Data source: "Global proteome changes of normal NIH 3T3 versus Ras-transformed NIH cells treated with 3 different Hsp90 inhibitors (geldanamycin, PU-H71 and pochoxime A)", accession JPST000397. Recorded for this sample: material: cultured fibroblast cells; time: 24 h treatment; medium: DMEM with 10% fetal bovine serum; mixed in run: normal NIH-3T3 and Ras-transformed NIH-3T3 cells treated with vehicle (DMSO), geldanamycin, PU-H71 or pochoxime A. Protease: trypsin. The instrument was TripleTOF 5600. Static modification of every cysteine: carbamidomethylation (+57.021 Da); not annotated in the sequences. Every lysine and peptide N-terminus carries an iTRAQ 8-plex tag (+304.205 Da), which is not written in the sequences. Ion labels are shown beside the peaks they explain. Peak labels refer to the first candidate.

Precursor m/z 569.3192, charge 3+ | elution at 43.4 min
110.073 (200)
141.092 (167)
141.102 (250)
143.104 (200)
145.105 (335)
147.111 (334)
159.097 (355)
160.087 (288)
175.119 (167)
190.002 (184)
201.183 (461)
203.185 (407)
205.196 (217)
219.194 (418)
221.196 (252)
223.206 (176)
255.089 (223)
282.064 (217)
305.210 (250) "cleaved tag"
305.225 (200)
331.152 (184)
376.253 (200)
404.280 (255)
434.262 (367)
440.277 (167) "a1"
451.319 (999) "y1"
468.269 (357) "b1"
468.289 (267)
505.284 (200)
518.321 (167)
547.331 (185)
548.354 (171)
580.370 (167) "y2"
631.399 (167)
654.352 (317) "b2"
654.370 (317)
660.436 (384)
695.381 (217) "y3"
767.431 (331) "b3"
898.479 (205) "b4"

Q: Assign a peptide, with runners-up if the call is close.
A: YWLMLDEK
Estimated confidence: 99%

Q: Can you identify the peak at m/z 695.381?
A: The peak at m/z 695.381 is y3: the last 3 residues (DEK), charge 1+.

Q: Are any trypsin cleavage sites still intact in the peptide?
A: The peptide contains none.

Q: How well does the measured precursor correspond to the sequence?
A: Calculation gives m/z 569.3196, hence an error of -0.7 ppm.